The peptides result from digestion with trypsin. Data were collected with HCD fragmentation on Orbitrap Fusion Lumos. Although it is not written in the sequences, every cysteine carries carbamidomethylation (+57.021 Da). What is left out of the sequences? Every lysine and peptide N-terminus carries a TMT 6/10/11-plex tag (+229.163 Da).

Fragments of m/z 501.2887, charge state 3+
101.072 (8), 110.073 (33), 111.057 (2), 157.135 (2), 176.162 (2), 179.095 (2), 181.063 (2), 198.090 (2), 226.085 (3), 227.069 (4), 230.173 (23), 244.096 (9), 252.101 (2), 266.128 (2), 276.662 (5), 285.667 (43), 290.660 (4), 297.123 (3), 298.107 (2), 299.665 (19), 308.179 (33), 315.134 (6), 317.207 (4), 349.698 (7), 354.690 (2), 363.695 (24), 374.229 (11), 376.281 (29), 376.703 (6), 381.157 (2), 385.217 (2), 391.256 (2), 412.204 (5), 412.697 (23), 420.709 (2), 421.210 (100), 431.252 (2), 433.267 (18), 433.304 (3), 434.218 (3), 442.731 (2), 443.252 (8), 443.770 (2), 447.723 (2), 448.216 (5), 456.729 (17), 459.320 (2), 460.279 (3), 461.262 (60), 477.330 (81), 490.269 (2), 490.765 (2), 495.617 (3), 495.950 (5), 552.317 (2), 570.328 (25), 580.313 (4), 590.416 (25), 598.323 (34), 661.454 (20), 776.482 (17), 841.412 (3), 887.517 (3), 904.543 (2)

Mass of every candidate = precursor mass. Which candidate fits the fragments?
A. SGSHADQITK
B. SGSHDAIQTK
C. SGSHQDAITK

It's C: SGSHQDAITK.

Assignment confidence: 99%
Interpreted peaks:
| m/z | ion |
|---|---|
| 101.072 | imm Q |
| 110.073 | imm H |
| 230.173 | tag ion |
| 244.096 | int. QD |
| 266.128 | int. HQ |
| 290.660 | b4-H2O(2+) |
| 299.665 | b4(2+) |
| 315.134 | int. QDA |
| 317.207 | b1 |
| 354.690 | b5-H2O(2+) |
| 363.695 | b5(2+) |
| 374.229 | b2 |
| 376.281 | y1 |
| 381.157 | int. HQD |
| 412.204 | b6-H2O(2+) |
| 412.697 | b6-NH3(2+) |
| 421.210 | b6(2+) |
| 433.267 | a3 |
| 443.252 | b3-H2O |
| 443.770 | y6-H2O(2+) |
| 447.723 | b7-H2O(2+) |
| 448.216 | b7-NH3(2+) |
| 456.729 | b7(2+) |
| 459.320 | y2-H2O |
| 461.262 | b3 |
| 477.330 | y2 |
| 495.617 | p-NH3(3+) |
| 495.950 | p-NH3(3+) iso1 |
| 570.328 | a4 |
| 580.313 | b4-H2O |
| 590.416 | y3 |
| 598.323 | b4 |
| 661.454 | y4 |
| 776.482 | y5 |
| 841.412 | b6 |
| 887.517 | y6-NH3 |
| 904.543 | y6 |